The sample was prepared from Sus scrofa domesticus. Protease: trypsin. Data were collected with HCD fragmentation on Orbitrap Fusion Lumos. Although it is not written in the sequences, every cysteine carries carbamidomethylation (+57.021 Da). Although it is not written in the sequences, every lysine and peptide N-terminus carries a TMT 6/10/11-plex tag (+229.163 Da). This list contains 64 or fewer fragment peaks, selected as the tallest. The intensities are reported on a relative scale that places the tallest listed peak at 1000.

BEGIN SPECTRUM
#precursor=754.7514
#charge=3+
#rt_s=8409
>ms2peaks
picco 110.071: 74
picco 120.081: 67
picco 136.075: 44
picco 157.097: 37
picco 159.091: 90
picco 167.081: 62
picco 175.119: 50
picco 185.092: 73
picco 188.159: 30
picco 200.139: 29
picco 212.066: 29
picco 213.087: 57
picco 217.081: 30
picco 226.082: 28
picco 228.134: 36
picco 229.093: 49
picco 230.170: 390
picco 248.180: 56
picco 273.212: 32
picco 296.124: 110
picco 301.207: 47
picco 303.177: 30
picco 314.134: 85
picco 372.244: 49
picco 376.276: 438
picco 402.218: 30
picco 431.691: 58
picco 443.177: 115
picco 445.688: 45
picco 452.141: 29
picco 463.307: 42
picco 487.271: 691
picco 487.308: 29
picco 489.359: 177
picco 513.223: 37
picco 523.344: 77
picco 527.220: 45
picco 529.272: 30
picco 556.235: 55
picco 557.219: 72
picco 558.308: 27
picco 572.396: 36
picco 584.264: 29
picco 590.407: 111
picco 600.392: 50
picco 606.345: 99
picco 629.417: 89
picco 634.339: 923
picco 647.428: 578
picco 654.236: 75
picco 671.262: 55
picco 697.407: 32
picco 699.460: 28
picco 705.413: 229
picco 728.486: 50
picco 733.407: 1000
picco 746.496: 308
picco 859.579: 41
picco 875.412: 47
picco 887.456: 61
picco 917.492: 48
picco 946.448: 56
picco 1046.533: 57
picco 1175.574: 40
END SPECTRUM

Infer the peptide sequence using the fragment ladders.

The precursor is at m/z 754.7514, its charge is 3+, and its neutral mass is 2261.232 Da.

y ions, from the C-terminus, starting at water plus a proton (19.018):
y1 376.276: +357.258 = K(+229.16)
y2 489.359: +113.083 = L/I
y3 590.407: +101.048 = T
y4 647.428: +57.021 = G
y5 746.496: +99.068 = V
y6 859.579: +113.083 = L/I
Intact peptide (MH+) less the final y ion: 1402.66 = a gap (residues unknown)

b series from the N-terminal end, starting value H+ (1.007):
b1 301.207: +300.200 = A with the terminal +229.16
b2 372.244: +71.037 = A
b3 487.271: +115.027 = D
b4 634.339: +147.068 = F
b5 733.407: +99.068 = V
b7 917.492: +184.085 = maybe P + S; order not shown
b8 1046.533: +129.041 = E
b9 1175.574: +129.041 = E

b 1175.574 plus y 859.579 differs from the neutral mass plus two protons by 228.09 = maybe D + L/I, or E + V, or M + P, or N + N; order not shown

What the steps support is AADFV{184.085}EE{228.09}LVGTLK; they leave the rest open. L = Leu or Ile.

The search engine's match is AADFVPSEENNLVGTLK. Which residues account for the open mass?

- PS: calculated 184.085, observed 184.085
- NN: calculated 228.086, observed 228.09
The whole peptide comes to 2261.231 Da, against 2261.232 measured.

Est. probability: 99%
Fragment assignments: F immonium (120.081) | internal VG (157.097) | internal PS-H2O (167.081) | internal PS (185.092) | internal NL-CO (200.139) | internal SE (217.081) | internal NL (228.134) | internal NN (229.093) | intact tag (230.170) | a1+ (273.212) | internal PSE-H2O (296.124) | b1+ (301.207) | internal PSE (314.134) | b2+ (372.244) | y1+ (376.276) | internal PSEE (443.177) | b3+ (487.271) | y2+ (489.359) | internal PSEEN (557.219) | y3-H2O+ (572.396) | y3+ (590.407) | a4+ (606.345) | y4-H2O+ (629.417) | b4+ (634.339) | y4+ (647.428) | internal PSEENN (671.262) | a5+ (705.413) | y5-H2O+ (728.486) | b5+ (733.407) | y5+ (746.496) | y6+ (859.579) | b7+ (917.492) | b8+ (1046.533) | b9+ (1175.574)